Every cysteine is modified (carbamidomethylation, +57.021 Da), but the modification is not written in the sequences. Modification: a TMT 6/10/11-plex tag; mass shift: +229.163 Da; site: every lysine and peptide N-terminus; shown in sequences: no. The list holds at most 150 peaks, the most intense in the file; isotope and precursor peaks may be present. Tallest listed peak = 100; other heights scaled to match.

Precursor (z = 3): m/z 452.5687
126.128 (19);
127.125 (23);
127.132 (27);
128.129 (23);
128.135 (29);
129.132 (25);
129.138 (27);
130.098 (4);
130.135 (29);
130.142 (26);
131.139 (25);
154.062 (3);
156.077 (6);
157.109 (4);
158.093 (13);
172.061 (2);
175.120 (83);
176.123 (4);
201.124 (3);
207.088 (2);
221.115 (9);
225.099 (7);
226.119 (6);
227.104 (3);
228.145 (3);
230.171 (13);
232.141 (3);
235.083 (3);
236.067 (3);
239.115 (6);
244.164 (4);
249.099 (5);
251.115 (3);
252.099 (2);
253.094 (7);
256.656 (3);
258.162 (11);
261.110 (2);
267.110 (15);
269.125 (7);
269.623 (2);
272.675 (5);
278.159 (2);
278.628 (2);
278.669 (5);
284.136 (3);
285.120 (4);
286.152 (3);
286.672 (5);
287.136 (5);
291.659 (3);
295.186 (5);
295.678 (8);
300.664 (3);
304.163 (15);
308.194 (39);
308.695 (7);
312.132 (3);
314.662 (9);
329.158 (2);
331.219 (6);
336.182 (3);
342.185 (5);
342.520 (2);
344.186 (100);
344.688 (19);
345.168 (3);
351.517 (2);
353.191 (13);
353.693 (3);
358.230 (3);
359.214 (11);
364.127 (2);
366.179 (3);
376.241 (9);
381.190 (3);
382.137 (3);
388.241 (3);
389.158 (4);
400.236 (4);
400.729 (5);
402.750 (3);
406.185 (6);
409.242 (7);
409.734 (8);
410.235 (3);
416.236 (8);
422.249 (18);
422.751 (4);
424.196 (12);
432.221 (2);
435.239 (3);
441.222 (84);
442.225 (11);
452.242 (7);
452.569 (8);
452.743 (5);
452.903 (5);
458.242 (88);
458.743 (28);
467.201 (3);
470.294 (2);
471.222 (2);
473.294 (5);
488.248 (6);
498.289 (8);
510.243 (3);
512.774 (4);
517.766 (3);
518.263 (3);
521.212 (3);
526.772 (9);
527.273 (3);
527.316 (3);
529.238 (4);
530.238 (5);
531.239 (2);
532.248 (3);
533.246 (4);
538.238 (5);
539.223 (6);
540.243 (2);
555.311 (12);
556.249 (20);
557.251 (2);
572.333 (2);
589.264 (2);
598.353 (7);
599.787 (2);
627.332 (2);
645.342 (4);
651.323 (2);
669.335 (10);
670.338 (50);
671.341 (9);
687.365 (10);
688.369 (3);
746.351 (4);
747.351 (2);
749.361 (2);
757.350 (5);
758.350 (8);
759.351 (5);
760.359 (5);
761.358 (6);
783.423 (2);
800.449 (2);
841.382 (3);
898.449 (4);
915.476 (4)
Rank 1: ERGDIN[Deamidated]HER [0.99]
Formula: C52[13C]4H91N18[15N]O20; Monoisotopic mass: 1354.6792 Da; Mass error: +3.7 ppm; Explained intensity: 72%; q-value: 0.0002; Species: Mus musculus; Order taken from the database: none
Annotation: 126.13 = tag reporter, 127.13 = tag reporter, 127.13 = tag reporter, 128.13 = tag reporter, 128.14 = tag reporter, 129.13 = tag reporter, 129.14 = tag reporter, 130.14 = tag reporter, 130.14 = tag reporter, 131.14 = tag reporter, 157.11 = y1-H2O, 158.09 = y1-NH3, 175.12 = y1, 176.12 = y1 iso1, 221.12 = y3++, 225.10 = int(N[Deamidated]H-CO), 230.17 = tag ion, 239.12 = int(HE-CO), 249.10 = int(HE-H2O), 253.09 = int(N[Deamidated]H), 258.16 = b2++, 267.11 = int(HE), 269.62 = y4-H2O++, 278.16 = b3-NH3++, 278.63 = y4++, 286.15 = y2-H2O, 286.67 = b3++, 287.14 = y2-NH3, 304.16 = y2, 329.16 = int(RGD), 331.22 = a1, 344.19 = b4++, 344.69 = b4++ iso1, 359.21 = b1, 364.13 = int(N[Deamidated]HE-H2O), 366.18 = int(IN[Deamidated]H), 382.14 = int(N[Deamidated]HE), 400.73 = b5++, 424.20 = y3-NH3, 441.22 = y3, 442.23 = y3 iso1, 452.57 = prec+++, 452.90 = prec+++ iso1, 458.24 = b6++, 458.74 = b6++ iso1, 498.29 = b2-NH3, 517.77 = b7-H2O++, 526.77 = b7++, 527.27 = b7++ iso1, 538.24 = y4-H2O, 539.22 = y4-NH3, 555.31 = b3-NH3, 556.25 = y4, 557.25 = y4 iso1, 572.33 = b3, 651.32 = y5-H2O, 669.34 = y5, 670.34 = b4-NH3, 671.34 = b4-NH3 iso1, 687.37 = b4, 688.37 = b4 iso1, 783.42 = b5-NH3, 800.45 = b5, 841.38 = y7, 898.45 = b6-NH3, 915.48 = b6

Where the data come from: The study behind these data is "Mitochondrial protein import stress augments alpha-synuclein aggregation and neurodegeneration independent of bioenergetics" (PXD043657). Species sampled: Mus musculus. Mouse model of Parkinson disease expressing A53T alpha-synuclein was compared with the same model carrying a mild mitochondrial protein import clogger (Ant1 mutant). Detergent-insoluble fractions of spinal cord were analysed by TMT proteomics to find co-aggregating mitochondrial proteins. Experimental condition: material: spinal cord, Triton X-100 insoluble fraction; extract: 0.5% Triton X-100 insoluble fraction. The protein sample was treated with trypsin for digestion. The data come from Orbitrap Fusion Lumos.